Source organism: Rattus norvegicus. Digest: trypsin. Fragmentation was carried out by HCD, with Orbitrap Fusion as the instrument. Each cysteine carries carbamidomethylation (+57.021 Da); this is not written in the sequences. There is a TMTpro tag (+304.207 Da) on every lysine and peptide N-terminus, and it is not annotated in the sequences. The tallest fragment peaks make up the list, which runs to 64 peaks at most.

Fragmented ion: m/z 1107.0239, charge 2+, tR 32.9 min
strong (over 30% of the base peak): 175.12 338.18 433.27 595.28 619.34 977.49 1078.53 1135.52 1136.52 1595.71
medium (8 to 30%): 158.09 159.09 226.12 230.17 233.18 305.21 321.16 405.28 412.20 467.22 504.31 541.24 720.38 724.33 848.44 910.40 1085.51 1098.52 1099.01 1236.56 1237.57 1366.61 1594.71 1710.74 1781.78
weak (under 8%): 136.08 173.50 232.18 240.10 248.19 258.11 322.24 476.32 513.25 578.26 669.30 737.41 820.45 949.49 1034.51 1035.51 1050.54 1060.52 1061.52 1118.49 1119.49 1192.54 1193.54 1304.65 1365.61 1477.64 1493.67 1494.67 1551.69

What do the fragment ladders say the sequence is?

Precursor record: m/z 1107.0239 | charge 2+ | neutral mass 2212.033 Da.

Here is the y series, read from the C-terminus and starting from water plus a proton (19.018):
y1 175.12: +156.10 = R
y2 338.18: +163.06 = Y
y3 467.22: +129.04 = E
y4 595.28: +128.06 = Q
y5 724.33: +129.05 = E
y6 910.40: +186.07 = W
y8 1135.52: +225.12 = a mass that would fit P + Q
y9 1236.56: +101.04 = T
y10 1365.61: +129.05 = E
y11 1493.67: +128.06 = Q
y12 1594.71: +101.04 = T
MH+ - last y ion: 618.33 = a mass that would fit Q + W, after taking off the terminal +304.21

Beginning at a proton (1.007), read the b ions from the N-terminus:
b1 433.27: +432.26 = Q with the terminal +304.21
b2 504.31: +71.04 = A
b3 619.34: +115.03 = D
b4 720.38: +101.04 = T
b5 848.44: +128.06 = Q
b6 977.49: +129.05 = E
b7 1078.53: +101.04 = T

Partial sequence: QADTQET{225.12}WEQEYR.

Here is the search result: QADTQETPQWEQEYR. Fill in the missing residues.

PQ weighs 225.111, for the gap of 225.12.
Whole peptide: calculated 2212.036 Da, measured 2212.033.

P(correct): 0.99
Peak labels: y1 (175.12) | y2 (338.18) | y3 (467.22) | y4 (595.28) | y5 (724.33) | y6 (910.40) | y8 (1135.52) | y9 (1236.56) | y10 (1365.61) | y11 (1493.67) | y12 (1594.71) | b1 (433.27) | b2 (504.31) | b3 (619.34) | b4 (720.38) | b5 (848.44) | b6 (977.49) | b7 (1078.53) | y1-NH3 (158.09) | y2-NH3 (321.16) | y4-NH3 (578.26) | y8-NH3 (1118.49) | b7-H2O (1060.52) | a1 (405.28) | a2 (476.32) | a5 (820.45) | a6 (949.49) | a7 (1050.54) | prec-NH3 2+ (1098.52) | int PQ (226.12) | int QE-H2O (240.10) | int QE (258.11) | int PQW (412.20) | int TPQW (513.25) | int PQWE (541.24) | int PQWEQ (669.30) | Y immonium (136.08) | W immonium (159.09) | tag ion (305.21) | b7-H2O isotope (1061.52) | prec-NH3 2+ isotope (1099.01) | y8-NH3 isotope (1119.49) | y8 isotope (1136.52) | y9 isotope (1237.57) | y10 isotope (1366.61) | y11 isotope (1494.67)